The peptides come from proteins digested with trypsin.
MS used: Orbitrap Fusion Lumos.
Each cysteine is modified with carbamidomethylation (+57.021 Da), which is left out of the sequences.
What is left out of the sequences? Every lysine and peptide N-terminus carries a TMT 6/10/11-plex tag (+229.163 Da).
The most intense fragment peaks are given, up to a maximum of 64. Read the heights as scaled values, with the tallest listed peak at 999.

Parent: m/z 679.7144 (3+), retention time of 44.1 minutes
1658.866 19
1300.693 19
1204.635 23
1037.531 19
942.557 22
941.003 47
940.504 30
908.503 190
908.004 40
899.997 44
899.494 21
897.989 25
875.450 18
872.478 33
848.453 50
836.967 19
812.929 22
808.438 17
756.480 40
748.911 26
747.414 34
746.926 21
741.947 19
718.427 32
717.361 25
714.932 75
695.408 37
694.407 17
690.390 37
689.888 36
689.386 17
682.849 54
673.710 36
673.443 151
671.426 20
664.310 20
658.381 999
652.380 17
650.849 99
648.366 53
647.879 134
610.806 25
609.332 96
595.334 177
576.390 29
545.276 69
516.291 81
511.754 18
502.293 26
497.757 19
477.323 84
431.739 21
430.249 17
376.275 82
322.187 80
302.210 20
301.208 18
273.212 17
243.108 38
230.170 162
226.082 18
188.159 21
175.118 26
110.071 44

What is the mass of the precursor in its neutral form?
It is 2036.121 Da, since (m/z − 1.00728) × 3 gives that value.

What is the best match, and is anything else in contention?
AEDKEWM[Oxidation]PVTK
Reliability: 99%

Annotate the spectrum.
{"prec-64^3+": 658.381, "cleaved tag": 230.170, "y4": 673.443, "b6^2+": 609.332, "y2": 477.323, "y1": 376.275, "b5^2+": 516.291, "y8-64^2+": 714.932, "b3": 545.276, "b7^2+": 682.849, "y5-64": 756.480, "prec-18^3+": 673.710, "y3": 576.390, "y6-64": 942.557, "y8^2+": 746.926, "b7-64": 1300.693, "b1": 301.208, "b2": 430.249, "a1": 273.212}

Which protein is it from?
Small ribosomal subunit protein uS5 (RPS2, A0ABI7WAC1), residues 71 to 81.

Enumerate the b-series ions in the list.
b1, b2, b3, b5, b6 and b7.

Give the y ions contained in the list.
y1, y2, y3, y4 and y8.

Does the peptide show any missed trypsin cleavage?
It contains 1, located after K4.